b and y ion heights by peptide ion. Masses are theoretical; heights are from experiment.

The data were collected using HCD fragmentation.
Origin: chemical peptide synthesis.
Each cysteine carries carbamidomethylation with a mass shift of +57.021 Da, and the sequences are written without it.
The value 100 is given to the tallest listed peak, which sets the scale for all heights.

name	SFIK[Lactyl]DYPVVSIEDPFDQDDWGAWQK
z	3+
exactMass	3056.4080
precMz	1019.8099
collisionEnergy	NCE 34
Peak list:
{147.1128, 23} y1
{235.1077, 65} b2
{275.1714, 41} y2
{348.1918, 26} b3
{413.7027, 3} b6^2
{461.2507, 77} y3
{462.2291, 13} b7^2
{511.7633, 6} b8^2
{532.2878, 34} y4
{548.3079, 32} b4
{561.2975, 2} b9^2
{567.2542, 2} y9^2
{589.3093, 100} y5
{604.8135, 3} b10^2
{663.3348, 50} b5
{746.8282, 52} y12^2
{775.3886, 85} y6
{804.3417, 9} y13^2
{826.3981, 85} b6
{890.4155, 50} y7
{905.4509, 2} b15^2
{923.4509, 19} b7
{1005.4424, 46} y8
{1022.5193, 44} b8
{1121.5878, 18} b9
{1133.5011, 36} y9
{1208.6198, 8} b10
{1248.5280, 65} y10
{1395.5964, 28} y11
{1492.6492, 93} y12
{1607.6761, 23} y13
{1736.7188, 10} y14
{1936.8348, 4} y16

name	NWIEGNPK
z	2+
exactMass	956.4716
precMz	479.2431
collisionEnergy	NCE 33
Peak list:
{147.1128, 44} y1
{244.1656, 100} y2
{301.1295, 15} b2
{329.1819, 5} y6^2
{358.2085, 4} y3
{414.2136, 5} b3
{415.2299, 23} y4
{544.2725, 55} y5
{600.2776, 1} b5
{657.3566, 73} y6
{843.4359, 2} y7

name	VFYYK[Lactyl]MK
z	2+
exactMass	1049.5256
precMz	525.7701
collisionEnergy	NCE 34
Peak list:
{147.1128, 8} y1
{247.1441, 26} b2
{278.1533, 18} y2
{402.7017, 1} y5^2
{410.2074, 1} b3
{478.2694, 53} y3
{641.3327, 54} y4
{804.3961, 100} y5
{951.4645, 39} y6

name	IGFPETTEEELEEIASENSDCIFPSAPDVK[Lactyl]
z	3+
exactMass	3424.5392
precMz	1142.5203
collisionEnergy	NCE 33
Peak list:
{530.2820, 82} y4
{544.2766, 34} b5
{785.4039, 100} y7
{932.4724, 53} y8
{1133.4998, 36} b10
{1375.6263, 50} b12
{1504.6689, 48} b13

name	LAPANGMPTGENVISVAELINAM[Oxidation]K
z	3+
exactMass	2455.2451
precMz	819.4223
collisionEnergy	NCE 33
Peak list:
{147.1128, 22} y1
{185.1284, 17} b2
{282.1812, 25} b3
{294.1482, 25} y2
{353.2183, 9} b4
{365.1853, 38} y3
{467.2613, 10} b5
{479.2282, 77} y4
{524.2827, 9} b6
{592.3123, 48} y5
{655.3232, 64} b7
{705.3964, 41} y6
{834.4390, 60} y7
{853.4236, 9} b9
{905.4761, 100} y8
{910.4451, 6} b10
{1004.5445, 24} y9
{1039.4877, 20} b11
{1091.5765, 91} y10
{1153.5306, 51} b12
{1204.6606, 41} y11
{1252.5990, 37} b13
{1365.6831, 5} b14

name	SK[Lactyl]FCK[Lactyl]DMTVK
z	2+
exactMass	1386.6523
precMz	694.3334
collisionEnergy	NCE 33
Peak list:
{147.1128, 89} y1
{246.1812, 21} y2
{288.1554, 100} b2
{347.2289, 28} y3
{397.2098, 16} y6^2
{435.2238, 13} b3
{478.2694, 25} y4
{593.2963, 17} y5
{793.4124, 18} y6

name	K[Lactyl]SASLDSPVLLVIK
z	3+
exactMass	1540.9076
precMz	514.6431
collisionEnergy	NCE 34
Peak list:
{147.1128, 100} y1
{260.1969, 12} y2
{288.1554, 9} b2
{359.1925, 39} b3
{446.2245, 15} b4
{479.2480, 22} b9^2
{559.3086, 21} b5

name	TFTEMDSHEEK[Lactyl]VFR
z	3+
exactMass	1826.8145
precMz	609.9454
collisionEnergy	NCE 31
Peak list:
{175.1190, 79} y1
{249.1234, 48} b2
{322.1874, 28} y2
{350.1711, 15} b3
{421.2558, 7} y3
{440.2322, 11} y6^2
{479.2137, 3} b4
{508.7616, 29} y7^2
{552.2776, 7} y8^2
{621.3719, 23} y4
{675.3113, 64} y10^2
{739.8326, 14} y11^2
{750.4145, 27} y5
{790.3565, 100} y12^2
{879.4570, 49} y6
{1016.5160, 7} y7
{1103.5480, 16} y8
{1218.5750, 18} y9
{1349.6155, 3} y10

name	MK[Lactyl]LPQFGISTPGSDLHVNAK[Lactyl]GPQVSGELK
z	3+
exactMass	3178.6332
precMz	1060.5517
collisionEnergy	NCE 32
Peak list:
{147.1128, 37} y1
{260.1969, 9} y2
{267.1501, 1} y5^2
{332.1638, 100} b2
{389.2395, 3} y3
{429.2400, 1} y8^2
{445.2479, 65} b3
{533.2930, 17} y5
{542.3007, 1} b4
{665.3472, 5} b12^2
{768.4125, 1} y14^2
{817.4277, 1} b6
{822.9187, 4} b15^2
{857.4727, 1} y8
{874.4492, 2} b7
{891.4482, 3} b16^2
{914.4942, 41} y9
{954.4947, 7} y18^2
{987.5332, 2} b8
{1003.0211, 21} y19^2
{1053.5449, 10} y20^2
{1097.0609, 6} y21^2
{1114.6102, 1} y10
{1182.1136, 15} y23^2
{1185.6473, 1} y11
{1255.6479, 25} y24^2
{1272.6656, 27} b11
{1299.6903, 11} y12
{1319.6772, 1} y25^2
{1367.6970, 2} b25^2
{1368.2036, 48} y26^2
{1398.7587, 1} y13
{1424.7456, 1} y27^2
{1644.8302, 2} b15
{1763.9286, 6} y16

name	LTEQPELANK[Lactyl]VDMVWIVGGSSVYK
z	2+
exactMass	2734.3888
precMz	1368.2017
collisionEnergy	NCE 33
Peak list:
{147.1128, 47} y1
{215.1390, 63} b2
{310.1761, 59} y2
{472.2402, 31} b4
{496.2766, 39} y4
{697.3515, 94} y7
{796.4199, 100} y8
{909.5040, 47} y9
{1095.5834, 49} y10
{1440.7191, 38} y13

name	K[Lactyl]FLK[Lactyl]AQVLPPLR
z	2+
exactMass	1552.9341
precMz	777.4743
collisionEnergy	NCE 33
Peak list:
{175.1190, 16} y1
{288.2030, 2} y2
{348.1918, 33} b2
{385.2558, 7} y3
{461.2758, 40} b3
{482.3085, 100} y4
{595.3926, 23} y5
{661.3920, 8} b4
{694.4610, 18} y6
{732.4291, 5} b5
{822.5196, 30} y7
{860.4876, 5} b6
{893.5567, 70} y8
{959.5560, 5} b7
{1072.6401, 1} b8
{1093.6729, 43} y9
{1206.7568, 45} y10
{1353.8253, 11} y11